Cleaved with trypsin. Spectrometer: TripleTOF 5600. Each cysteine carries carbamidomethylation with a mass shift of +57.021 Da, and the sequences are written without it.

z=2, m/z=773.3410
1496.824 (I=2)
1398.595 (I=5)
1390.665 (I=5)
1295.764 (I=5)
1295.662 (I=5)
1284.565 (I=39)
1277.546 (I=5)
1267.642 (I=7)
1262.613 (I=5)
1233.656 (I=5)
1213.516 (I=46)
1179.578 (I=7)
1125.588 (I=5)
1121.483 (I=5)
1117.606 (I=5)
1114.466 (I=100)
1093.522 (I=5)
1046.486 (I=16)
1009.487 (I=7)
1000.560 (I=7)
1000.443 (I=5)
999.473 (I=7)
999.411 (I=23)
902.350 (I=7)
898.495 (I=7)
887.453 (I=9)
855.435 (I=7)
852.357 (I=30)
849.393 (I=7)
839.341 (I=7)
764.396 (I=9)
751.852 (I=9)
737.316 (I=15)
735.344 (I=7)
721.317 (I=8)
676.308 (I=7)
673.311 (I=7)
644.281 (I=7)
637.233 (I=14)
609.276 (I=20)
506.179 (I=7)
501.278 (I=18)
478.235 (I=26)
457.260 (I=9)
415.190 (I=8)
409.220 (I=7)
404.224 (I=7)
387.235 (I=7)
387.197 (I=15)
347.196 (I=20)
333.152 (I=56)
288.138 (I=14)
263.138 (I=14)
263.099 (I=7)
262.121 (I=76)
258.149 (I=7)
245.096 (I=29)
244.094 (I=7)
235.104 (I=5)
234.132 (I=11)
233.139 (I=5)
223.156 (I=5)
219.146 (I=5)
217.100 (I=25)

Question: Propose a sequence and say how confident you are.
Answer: FNAVDFDQMMAEK [0.99]

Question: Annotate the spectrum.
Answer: 244.094 (internal DQ) | 245.096 (b2-NH3) | 258.149 (y2-H2O) | 262.121 (b2) | 333.152 (b3) | 347.196 (y3) | 415.190 (b4-NH3) | 478.235 (y4) | 506.179 (internal DQMM) | 609.276 (y5) | 676.308 (b6-H2O) | 852.357 (y7) | 999.411 (y8) | 1114.466 (y9) | 1213.516 (y10) | 1284.565 (y11) | 1398.595 (y12)

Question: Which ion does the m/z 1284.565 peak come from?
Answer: m/z 1284.565 corresponds to y11, i.e. the last 11 residues (AVDFDQMMAEK), charge 1+.

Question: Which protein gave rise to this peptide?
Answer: Ribosomal protein L10e/L16 domain-containing protein (A0A8C7NUQ1), residues 178 to 190 (shared; other genes: 3).

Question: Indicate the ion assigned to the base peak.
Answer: Identity of m/z 1114.466: y9 - the last 9 residues (DFDQMMAEK), charge 1+.

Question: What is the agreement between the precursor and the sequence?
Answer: The calculated m/z is 773.3393, so the error is +2.3 ppm.